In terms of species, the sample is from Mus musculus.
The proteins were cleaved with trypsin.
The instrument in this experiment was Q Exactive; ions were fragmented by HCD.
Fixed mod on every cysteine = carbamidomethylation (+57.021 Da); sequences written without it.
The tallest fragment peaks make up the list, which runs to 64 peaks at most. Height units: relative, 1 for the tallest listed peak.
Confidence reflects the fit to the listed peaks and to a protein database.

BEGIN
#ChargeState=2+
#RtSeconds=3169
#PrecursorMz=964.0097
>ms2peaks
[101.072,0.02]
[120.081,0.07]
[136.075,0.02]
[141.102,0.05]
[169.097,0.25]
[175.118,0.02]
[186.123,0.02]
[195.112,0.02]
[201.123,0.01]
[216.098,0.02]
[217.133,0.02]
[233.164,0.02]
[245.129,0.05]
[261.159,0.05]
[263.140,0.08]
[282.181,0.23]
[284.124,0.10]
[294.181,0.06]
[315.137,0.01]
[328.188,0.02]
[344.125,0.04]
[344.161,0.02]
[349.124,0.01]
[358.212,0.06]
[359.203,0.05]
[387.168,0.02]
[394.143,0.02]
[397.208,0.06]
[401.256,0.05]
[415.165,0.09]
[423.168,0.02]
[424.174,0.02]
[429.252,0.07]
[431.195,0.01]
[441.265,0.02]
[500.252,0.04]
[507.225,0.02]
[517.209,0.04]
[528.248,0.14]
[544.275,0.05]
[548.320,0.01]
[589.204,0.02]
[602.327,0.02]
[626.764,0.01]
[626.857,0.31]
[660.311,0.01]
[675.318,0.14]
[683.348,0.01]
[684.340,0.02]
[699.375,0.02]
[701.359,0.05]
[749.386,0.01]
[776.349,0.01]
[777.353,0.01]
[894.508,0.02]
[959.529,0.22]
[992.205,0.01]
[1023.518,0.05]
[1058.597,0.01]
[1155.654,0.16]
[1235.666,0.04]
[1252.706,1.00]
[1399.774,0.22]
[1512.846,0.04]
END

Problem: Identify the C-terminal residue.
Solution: Arginine, written R.

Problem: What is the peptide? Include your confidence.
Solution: MDPALFPPVPLFSGVPSR
P(correct): 0.99

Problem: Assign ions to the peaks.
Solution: imm(F) (120.08), int PA-CO (141.10), int PA (169.10), y1 (175.12), int PP (195.11), int LF-CO (233.16), y2-NH3 (245.13), int LF (261.16), int PAL (282.18), int DPA (284.12), int PPV (294.18), b3 (344.13), int LFP (358.21), y3 (359.20), a4 (387.17), int DPAL (397.21), b4 (415.17), int PALF (429.25), a5 (500.25), b5 (528.25), y6 (602.33), y12^2 (626.86), b6 (675.32), y7 (749.39), y9 (959.53), y10 (1058.60), y11 (1155.65), y12-NH3 (1235.67), y12 (1252.71), y13 (1399.77), y14 (1512.85)